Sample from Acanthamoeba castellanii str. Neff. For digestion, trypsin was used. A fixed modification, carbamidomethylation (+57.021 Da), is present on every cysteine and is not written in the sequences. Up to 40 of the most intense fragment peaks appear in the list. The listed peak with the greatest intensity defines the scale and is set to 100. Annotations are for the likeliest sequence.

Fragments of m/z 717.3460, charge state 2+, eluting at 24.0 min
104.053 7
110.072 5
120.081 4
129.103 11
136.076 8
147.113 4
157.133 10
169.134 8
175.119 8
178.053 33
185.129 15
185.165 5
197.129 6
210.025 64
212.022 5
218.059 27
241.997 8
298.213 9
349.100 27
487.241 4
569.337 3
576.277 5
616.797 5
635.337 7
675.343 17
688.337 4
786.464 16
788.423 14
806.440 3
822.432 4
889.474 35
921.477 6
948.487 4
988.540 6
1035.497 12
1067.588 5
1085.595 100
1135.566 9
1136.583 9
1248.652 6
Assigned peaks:
175.119,y1
576.277,y5
675.343,y6
788.423,y7
889.474,y8
988.540,y9
1085.595,y10
218.059,b2
349.100,b3
1067.588,y10-H2O
169.134,int. PV-CO
197.129,int. PV
104.053,immonium M
Putative peptide: CGMPVTIVQSEGR - 0.99
Molecular formula: C58H100N18O20S2; Error: -2.0 ppm; Bonds covered: 8 of 12; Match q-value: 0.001; Protein match: Cyst specific protein CSP 21, putative (ACA1_075240, L8HFK9); Protein's organism: Acanthamoeba castellanii; Neutral mass: 1432.677 Da; Specificity: one end was not made by the enzyme